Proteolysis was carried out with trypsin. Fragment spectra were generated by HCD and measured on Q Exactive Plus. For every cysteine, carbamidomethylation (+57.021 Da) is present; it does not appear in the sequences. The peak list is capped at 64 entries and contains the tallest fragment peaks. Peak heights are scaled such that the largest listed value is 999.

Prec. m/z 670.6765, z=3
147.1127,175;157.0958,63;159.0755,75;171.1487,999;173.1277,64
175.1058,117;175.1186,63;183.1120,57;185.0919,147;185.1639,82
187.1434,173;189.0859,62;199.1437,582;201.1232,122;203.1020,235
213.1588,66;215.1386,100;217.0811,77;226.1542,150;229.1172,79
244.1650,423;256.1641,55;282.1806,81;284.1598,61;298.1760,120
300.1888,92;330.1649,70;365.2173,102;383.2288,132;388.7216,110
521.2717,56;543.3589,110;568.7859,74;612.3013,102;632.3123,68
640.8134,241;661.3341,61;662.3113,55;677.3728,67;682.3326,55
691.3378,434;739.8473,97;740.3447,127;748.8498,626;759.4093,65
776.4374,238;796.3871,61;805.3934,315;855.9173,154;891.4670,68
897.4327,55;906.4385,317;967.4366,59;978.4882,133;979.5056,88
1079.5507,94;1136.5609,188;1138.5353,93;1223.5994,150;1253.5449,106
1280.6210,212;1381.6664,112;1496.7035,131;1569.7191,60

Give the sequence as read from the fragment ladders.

Given a precursor m/z of 670.6765 and a charge of 3+, the neutral mass equals 2009.008 Da.

y ladder, starting at 19.018 for water plus a proton, read from the C-terminus:
y1 147.1127: +128.0949 = K
y2 244.1650: +97.0523 = P
y4 521.2717: +277.1067 = possibly N + Y (order not shown)
y5 677.3728: +156.1011 = R
y6 776.4374: +99.0646 = V
y7 891.4670: +115.0296 = D
y8 978.4882: +87.0212 = S
y9 1079.5507: +101.0625 = T
y10 1136.5609: +57.0102 = G
y11 1223.5994: +87.0385 = S
y12 1280.6210: +57.0216 = G
y13 1381.6664: +101.0454 = T
y14 1496.7035: +115.0371 = D
The last y ion falls 513.31 short of MH+, which corresponds to a gap, left open

The b series goes from the N-terminus, and its starting value is a proton (1.007):
b2 199.1437: +198.1364 = perhaps V + V
b3 300.1888: +101.0451 = T

From b 300.1888, y 1496.7035 and the neutral mass: 214.13 = possibly L/I + T (order not shown)

From these steps alone: <198.1364>T<214.13>DTGSGTSDVR<277.1067>PK.

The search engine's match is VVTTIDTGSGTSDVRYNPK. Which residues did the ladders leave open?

Gap 198.1364 -> VV (198.137)
Gap 214.13 -> TI (214.132)
Gap 277.1067 -> YN (277.106)
The peptide's calculated mass is 2009.007 Da.

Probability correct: 99%
Fragment assignments:
| m/z | ion |
|---|---|
| 147.1127 | y1 |
| 159.0755 | internal-TG |
| 171.1487 | a2 |
| 173.1277 | internal-VT-28 |
| 175.1058 | internal-TT-28 |
| 183.1120 | internal-VT-18 |
| 185.0919 | internal-TT-18 |
| 187.1434 | internal-TI-28 |
| 189.0859 | internal-TS |
| 199.1437 | b2 |
| 201.1232 | internal-VT |
| 203.1020 | internal-TT |
| 215.1386 | internal-TI |
| 217.0811 | internal-DT |
| 226.1542 | y2-18 |
| 229.1172 | internal-ID |
| 244.1650 | y2 |
| 282.1806 | b3-18 |
| 300.1888 | b3 |
| 330.1649 | internal-TID |
| 383.2288 | b4-18 |
| 388.7216 | y6^2 |
| 521.2717 | y4 |
| 568.7859 | y10^2 |
| 612.3013 | y11^2 |
| 640.8134 | y12^2 |
| 677.3728 | y5 |
| 682.3326 | y13-18^2 |
| 691.3378 | y13^2 |
| 739.8473 | y14-18^2 |
| 740.3447 | y14-17^2 |
| 748.8498 | y14^2 |
| 759.4093 | y6-17 |
| 776.4374 | y6 |
| 796.3871 | y15-18^2 |
| 805.3934 | y15^2 |
| 855.9173 | y16^2 |
| 891.4670 | y7 |
| 897.4327 | y17-18^2 |
| 906.4385 | y17^2 |
| 978.4882 | y8 |
| 1079.5507 | y9 |
| 1136.5609 | y10 |
| 1223.5994 | y11 |
| 1280.6210 | y12 |
| 1381.6664 | y13 |
| 1496.7035 | y14 |